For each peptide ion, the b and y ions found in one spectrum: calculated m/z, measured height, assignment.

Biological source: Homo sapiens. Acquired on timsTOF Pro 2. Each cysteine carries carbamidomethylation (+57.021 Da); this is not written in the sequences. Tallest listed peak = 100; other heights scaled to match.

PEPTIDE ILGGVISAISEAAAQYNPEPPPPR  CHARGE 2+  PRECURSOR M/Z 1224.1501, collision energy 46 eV
369.224 72 y3
563.330 67 y5
711.440 58 b8
789.425 64 y7
903.468 58 y8
911.556 67 b10
1194.590 61 y10
1623.776 100 y15

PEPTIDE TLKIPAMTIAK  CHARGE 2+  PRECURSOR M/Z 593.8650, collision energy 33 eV
343.234 14 b3
432.282 22 y4
456.318 29 b4
553.371 7 b5
563.322 13 y5
624.408 16 b6
634.359 3 y6
731.412 100 y7
755.448 15 b7
844.496 40 y8
856.496 9 b8
969.580 14 b9
972.591 32 y9
1040.617 20 b10

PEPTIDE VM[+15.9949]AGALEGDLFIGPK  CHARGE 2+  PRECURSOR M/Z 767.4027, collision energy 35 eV
247.111 46 b2
301.187 54 y3
318.148 100 b3
375.170 56 b4
414.271 31 y4
446.207 49 b5
559.291 70 b6
561.340 72 y5
674.424 81 y6
688.333 39 b7
789.451 29 y7
846.472 37 y8
860.382 48 b9
973.466 8 b10
975.515 82 y9
1088.599 41 y10
1159.636 28 y11
1216.657 57 y12
1233.618 48 b12
1287.694 41 y13

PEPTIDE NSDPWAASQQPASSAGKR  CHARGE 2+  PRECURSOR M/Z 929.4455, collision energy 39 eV
414.162 100 b4
518.305 12 y5
605.337 67 y6
671.278 67 b6
742.315 43 b7
773.426 24 y8
829.348 47 b8
901.485 72 y9
957.406 57 b9
1029.544 12 y10
1085.465 93 b10
1116.576 11 y11
1187.613 55 y12
1258.650 23 y13

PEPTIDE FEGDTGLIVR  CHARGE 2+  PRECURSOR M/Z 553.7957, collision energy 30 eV
277.118 18 b2
387.271 14 y3
550.214 19 b5
557.377 41 y5
607.236 7 b6
658.425 68 y6
720.320 11 b7
773.452 50 y7
830.473 100 y8
959.516 23 y9

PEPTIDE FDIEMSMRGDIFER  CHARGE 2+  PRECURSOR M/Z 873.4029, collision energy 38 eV
304.162 100 y2
451.230 59 y3
505.229 80 b4
564.314 95 y4
679.341 74 y5
892.464 12 y7
1241.577 53 y10

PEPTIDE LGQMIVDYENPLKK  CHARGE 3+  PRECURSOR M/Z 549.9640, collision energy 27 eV
275.208 18 y2
299.171 17 b3
388.292 11 y3
430.212 17 b4
446.250 21 y7²⁺
485.345 46 y4
503.764 19 y8²⁺
543.296 2 b5
553.298 47 y9²⁺
599.388 28 y5
609.840 49 y10²⁺
642.364 14 b6
675.360 39 y11²⁺
728.430 21 y6
739.390 48 y12²⁺
751.390 12 b13²⁺
757.391 5 b7
767.900 100 y13²⁺
891.493 28 y7
920.455 9 b8
1006.520 49 y8
1049.497 2 b9
1105.589 52 y9
1163.540 5 b10
1218.673 18 y10
1349.713 4 y11

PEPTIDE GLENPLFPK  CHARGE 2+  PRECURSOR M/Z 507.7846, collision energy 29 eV
244.166 59 y2
300.155 44 b3
391.234 51 y3
414.198 49 b4
504.318 13 y4
601.371 100 y5
624.335 64 b6
715.414 43 y6
771.404 21 b7
844.456 74 y7

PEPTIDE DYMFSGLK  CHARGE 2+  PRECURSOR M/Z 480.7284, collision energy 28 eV
260.197 19 y2
279.098 28 b2
317.218 7 y3
404.250 22 y4
410.138 3 b3
551.319 61 y5
557.206 5 b4
682.359 100 y6
845.423 14 y7

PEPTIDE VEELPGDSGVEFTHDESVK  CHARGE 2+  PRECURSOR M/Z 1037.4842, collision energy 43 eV
462.256 100 y4
471.245 36 b4
577.283 86 y5
740.346 33 b7
962.458 31 y8
983.468 44 b10
1506.671 14 y14
1603.724 16 y15